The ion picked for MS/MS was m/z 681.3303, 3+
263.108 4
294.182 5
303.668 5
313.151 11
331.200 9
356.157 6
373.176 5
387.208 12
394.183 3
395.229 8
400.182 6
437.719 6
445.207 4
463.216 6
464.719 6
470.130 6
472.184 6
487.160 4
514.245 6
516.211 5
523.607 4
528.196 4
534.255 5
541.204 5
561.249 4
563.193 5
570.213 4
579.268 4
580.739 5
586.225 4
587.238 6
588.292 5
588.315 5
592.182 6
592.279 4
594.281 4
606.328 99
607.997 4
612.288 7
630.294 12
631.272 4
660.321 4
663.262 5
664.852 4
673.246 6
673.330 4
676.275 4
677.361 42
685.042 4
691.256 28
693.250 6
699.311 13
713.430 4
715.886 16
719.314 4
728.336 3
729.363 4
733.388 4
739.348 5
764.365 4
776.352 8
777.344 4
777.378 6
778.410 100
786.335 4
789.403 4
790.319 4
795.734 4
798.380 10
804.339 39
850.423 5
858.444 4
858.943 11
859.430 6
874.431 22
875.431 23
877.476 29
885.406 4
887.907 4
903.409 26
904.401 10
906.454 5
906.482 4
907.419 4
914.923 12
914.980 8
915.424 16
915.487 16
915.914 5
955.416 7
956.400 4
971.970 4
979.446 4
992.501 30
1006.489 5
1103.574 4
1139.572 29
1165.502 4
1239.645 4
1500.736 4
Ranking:
1. GADC[Propionamide]C[Propionamide]VLVFDVTAPNTFK	near certain
Explained intensity: 52% | Backbone bonds with an ion: 11 of 17 | Source protein: Ras-related protein Rab-7a (RAB7A, P51149) | Taxon: Homo sapiens | Observed mass: 2040.969 Da | Residues the ladder does not order: G1-C5, P14-N15, F17-K18
Peak assignments: y2+ = 294.182, y5++ = 303.668, internal PNT = 313.151, internal C[Propionamide]VL = 387.208, y3+ = 395.229, internal FDVT = 463.216, internal C[Propionamide]C[Propionamide]VL = 561.249, internal DC[Propionamide]C[Propionamide]V = 563.193, y5-H2O+ = 588.315, b5+ = 592.182, y5+ = 606.328, a6+ = 663.262, b6-H2O+ = 673.246, y6+ = 677.361, b6+ = 691.256, y7+ = 778.410, b7-H2O+ = 786.335, b7+ = 804.339, y8+ = 877.476, b8-H2O+ = 885.406, b8+ = 903.409, y9+ = 992.501, y10+ = 1139.572, b10+ = 1165.502

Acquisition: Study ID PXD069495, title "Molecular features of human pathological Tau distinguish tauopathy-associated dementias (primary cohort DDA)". Taxon: Homo sapiens. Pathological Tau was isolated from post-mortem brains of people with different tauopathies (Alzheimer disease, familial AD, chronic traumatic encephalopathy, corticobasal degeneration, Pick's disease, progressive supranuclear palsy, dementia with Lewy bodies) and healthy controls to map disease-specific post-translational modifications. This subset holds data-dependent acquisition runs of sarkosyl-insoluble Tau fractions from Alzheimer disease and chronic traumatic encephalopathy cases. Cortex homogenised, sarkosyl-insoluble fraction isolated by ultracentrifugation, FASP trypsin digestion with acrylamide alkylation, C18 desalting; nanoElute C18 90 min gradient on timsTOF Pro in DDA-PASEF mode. Conditions of this sample: material: cerebral cortex; clinical group: Alzheimer disease; extract: sarkosyl-insoluble fraction. Digestion enzyme: trypsin. The instrument used was timsTOF Pro.